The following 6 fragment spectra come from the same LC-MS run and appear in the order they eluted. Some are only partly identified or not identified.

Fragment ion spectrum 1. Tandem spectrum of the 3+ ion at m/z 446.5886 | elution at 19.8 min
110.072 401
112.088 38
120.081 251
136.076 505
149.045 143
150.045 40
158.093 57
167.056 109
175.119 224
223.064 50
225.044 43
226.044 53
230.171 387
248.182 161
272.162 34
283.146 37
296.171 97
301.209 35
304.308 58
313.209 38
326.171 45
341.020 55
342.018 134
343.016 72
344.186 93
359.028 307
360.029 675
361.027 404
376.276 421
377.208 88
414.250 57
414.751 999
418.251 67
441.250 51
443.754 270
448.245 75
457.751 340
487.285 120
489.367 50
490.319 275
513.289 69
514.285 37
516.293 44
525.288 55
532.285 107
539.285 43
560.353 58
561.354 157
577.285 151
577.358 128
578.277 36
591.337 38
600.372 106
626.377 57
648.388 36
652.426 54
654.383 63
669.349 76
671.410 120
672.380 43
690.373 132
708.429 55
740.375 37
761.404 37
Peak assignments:
cleaved tag 230.171
y1+ 376.276
b1+ 377.208
b2+ 448.245
y2+ 490.319
b3-CH4SO+ 513.289
b3+ 577.285
y3+ 577.358
y4+ 648.388
b4+ 690.373
b5+ 761.404
Best hit: (+229.16)-M(+15.99)AELASNK(+229.16) - 0.90

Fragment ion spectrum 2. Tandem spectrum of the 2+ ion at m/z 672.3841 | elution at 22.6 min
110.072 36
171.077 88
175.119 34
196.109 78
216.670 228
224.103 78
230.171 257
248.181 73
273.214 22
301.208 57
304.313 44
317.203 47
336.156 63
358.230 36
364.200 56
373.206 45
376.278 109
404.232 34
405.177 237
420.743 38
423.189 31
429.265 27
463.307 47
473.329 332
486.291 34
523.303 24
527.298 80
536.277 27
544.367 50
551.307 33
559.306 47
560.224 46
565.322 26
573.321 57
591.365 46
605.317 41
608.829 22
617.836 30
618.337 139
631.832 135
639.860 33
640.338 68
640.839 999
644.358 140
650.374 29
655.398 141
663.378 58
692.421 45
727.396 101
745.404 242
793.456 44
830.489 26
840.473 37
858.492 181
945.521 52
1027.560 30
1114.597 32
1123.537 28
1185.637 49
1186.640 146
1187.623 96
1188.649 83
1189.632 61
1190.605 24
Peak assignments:
cleaved tag 230.171
b1+ 317.203
y1+ 376.278
b2+ 404.232
y2+ 463.307
a3+ 523.303
b3+ 551.307
y4+ 591.365
prec-H2O++ 663.378
y5+ 692.421
y6+ 793.456
y8+ 1027.560
Best hit: (+229.16)-SSFTTGASK(+229.16) - 0.85

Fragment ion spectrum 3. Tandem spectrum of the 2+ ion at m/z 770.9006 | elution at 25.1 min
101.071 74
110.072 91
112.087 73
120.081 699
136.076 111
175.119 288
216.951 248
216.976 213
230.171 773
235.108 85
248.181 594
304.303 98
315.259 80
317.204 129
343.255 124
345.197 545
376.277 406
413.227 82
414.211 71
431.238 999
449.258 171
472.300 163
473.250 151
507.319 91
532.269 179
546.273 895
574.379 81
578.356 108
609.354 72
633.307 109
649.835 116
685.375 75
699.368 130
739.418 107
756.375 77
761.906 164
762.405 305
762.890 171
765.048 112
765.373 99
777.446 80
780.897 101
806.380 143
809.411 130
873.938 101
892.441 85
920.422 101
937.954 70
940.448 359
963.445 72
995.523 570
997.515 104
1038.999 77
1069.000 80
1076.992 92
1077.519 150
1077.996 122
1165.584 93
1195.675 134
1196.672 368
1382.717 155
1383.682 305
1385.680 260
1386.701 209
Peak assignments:
Imm-Q 101.071
cleaved tag 230.171
b1+ 317.204
y1+ 376.277
y2+ 507.319
b3+ 546.273
y3+ 578.356
b4+ 633.307
y5+ 777.446
b7+ 963.445
y7+ 995.523
Best hit: (+229.16)-SNN(+0.98)SMAQAMK(+229.16) - 0.98

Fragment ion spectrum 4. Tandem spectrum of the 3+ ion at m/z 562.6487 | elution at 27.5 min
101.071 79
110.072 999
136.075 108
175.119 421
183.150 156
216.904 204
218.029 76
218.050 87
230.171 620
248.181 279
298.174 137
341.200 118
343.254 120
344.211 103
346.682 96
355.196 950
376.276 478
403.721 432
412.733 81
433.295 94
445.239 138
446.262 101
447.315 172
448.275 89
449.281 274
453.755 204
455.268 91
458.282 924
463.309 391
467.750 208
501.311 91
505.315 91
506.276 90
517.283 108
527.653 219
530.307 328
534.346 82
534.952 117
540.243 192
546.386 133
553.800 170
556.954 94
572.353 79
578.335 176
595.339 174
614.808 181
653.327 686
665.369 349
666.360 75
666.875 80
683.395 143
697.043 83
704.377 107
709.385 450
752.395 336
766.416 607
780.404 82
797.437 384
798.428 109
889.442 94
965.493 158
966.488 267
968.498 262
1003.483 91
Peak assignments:
Imm-H 110.072
cleaved tag 230.171
b3++ 298.174
b1+ 343.254
b4-NH3++ 346.682
b4++ 355.196
y1+ 376.276
b5++ 403.721
y2+ 463.309
y3+ 578.335
b3+ 595.339
y4+ 665.369
b4+ 709.385
y5+ 766.416
Best hit: (+229.16)-LHDNPLTSDSK(+229.16) with an M+1 precursor - 0.95 or (+229.16)-LDHNPLTSDSK(+229.16) with an M+1 precursor - 0.05

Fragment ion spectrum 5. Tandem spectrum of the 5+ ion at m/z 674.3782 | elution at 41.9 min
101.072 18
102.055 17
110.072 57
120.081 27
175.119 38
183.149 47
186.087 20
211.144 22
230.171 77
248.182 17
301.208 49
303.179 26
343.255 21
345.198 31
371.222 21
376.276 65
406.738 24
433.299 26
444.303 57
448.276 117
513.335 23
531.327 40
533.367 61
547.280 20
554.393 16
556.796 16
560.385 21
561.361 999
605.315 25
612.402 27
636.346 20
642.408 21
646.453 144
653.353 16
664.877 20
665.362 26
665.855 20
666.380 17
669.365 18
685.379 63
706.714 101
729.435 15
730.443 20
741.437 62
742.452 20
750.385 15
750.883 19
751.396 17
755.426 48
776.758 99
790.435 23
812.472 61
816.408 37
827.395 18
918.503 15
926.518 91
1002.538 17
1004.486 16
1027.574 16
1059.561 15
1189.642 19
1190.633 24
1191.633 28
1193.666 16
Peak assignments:
Imm-E 102.055
Imm-H 110.072
cleaved tag 230.171
y1+ 376.276
b2+ 444.303
y2+ 513.335
y14+++ 706.714
b5+ 741.437
y16+++ 776.758
b6+ 812.472
b7+ 926.518
y14++ 1059.561
Best hit: (+229.16)-TIPAEANIPIPVK(+229.16)PDMVMM(+15.99)HGHHK(+229.16) with an M+1 precursor - 0.35 or (+229.16)-TIPAEANIPIPVK(+229.16)PDMVM(+15.99)MHGHHK(+229.16) with an M+1 precursor - 0.30 or (+229.16)-TIPAEANIPIPVK(+229.16)PDM(+15.99)VMMHGHHK(+229.16) with an M+1 precursor - 0.15

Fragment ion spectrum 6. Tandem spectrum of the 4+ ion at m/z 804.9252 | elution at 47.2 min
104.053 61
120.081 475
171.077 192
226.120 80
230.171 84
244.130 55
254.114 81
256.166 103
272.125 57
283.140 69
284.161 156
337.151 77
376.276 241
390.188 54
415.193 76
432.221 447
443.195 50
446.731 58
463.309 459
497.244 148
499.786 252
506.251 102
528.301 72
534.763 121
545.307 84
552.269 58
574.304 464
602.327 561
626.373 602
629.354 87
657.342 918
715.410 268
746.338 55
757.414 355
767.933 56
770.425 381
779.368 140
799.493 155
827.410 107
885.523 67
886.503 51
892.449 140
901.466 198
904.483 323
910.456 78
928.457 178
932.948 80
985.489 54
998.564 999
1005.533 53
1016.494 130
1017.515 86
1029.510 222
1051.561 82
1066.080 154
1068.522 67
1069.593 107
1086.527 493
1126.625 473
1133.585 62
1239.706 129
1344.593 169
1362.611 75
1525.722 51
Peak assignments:
P(+15.99)G internal 171.077
PQ internal 226.120
cleaved tag 230.171
P(+15.99)GT-H2O internal 254.114
P(+15.99)GT internal 272.125
GPQ internal 283.140
P(+15.99)GI internal 284.161
y4-NH3+ 415.193
y4+ 432.221
y10++ 499.786
b4+ 528.301
y5+ 545.307
y6+ 602.327
b5+ 657.342
y7+ 715.410
b7+ 827.410
y9+ 885.523
b8-H2O+ 910.456
b8+ 928.457
y10+ 998.564
b9+ 1029.510
y23++ 1066.080
b10-H2O+ 1068.522
y11+ 1069.593
b10+ 1086.527
y12+ 1126.625
y13+ 1239.706
b15+ 1525.722
Best hit: (+229.16)-GPSGEP(+15.99)GTTGPP(+15.99)GTAGPQGLLGAP(+15.99)GILGLP(+15.99)GSR - 0.65

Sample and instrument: The origin of the sample is Rattus norvegicus. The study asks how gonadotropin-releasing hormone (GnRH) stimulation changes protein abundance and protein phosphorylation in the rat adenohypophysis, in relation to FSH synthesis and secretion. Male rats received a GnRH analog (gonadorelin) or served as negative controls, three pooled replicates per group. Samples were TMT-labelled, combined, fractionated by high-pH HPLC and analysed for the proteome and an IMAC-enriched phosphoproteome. Sample details: material: adenohypophysis; multiplexed conditions: negative control and GnRH (gonadorelin) treated. Enzymatic digestion was performed using trypsin. Precursors were fragmented using HCD; instrument: Q Exactive HF.